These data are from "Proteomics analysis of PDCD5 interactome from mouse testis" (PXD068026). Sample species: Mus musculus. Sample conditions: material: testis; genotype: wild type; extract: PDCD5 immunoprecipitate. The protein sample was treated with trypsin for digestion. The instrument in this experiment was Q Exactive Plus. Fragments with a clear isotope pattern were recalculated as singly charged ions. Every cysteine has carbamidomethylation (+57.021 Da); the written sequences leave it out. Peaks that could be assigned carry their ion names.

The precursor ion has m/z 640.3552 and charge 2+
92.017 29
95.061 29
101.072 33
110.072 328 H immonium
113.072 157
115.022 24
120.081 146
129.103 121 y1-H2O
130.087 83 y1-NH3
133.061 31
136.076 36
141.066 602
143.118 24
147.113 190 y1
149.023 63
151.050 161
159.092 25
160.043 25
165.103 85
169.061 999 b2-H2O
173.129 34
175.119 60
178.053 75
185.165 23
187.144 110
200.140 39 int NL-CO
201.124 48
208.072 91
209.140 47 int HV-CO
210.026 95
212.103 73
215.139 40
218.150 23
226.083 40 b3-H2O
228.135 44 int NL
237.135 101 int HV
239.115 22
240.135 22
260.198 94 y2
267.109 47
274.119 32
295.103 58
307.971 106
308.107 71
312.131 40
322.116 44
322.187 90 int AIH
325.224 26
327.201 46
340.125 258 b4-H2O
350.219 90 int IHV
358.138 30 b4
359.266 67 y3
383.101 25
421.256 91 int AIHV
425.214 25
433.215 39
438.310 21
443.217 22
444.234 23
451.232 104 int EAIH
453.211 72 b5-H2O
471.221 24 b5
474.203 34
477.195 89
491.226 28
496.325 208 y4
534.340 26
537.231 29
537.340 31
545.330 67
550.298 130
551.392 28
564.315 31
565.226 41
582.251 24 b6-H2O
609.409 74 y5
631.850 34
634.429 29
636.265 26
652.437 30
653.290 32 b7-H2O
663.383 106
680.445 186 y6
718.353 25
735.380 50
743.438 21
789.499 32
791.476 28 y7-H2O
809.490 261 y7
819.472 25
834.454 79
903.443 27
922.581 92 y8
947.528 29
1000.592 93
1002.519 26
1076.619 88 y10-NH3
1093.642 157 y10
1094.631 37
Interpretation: [Acetyl]-GSGNLEAIHVIK (moderate)
Observed mass: 1278.696 Da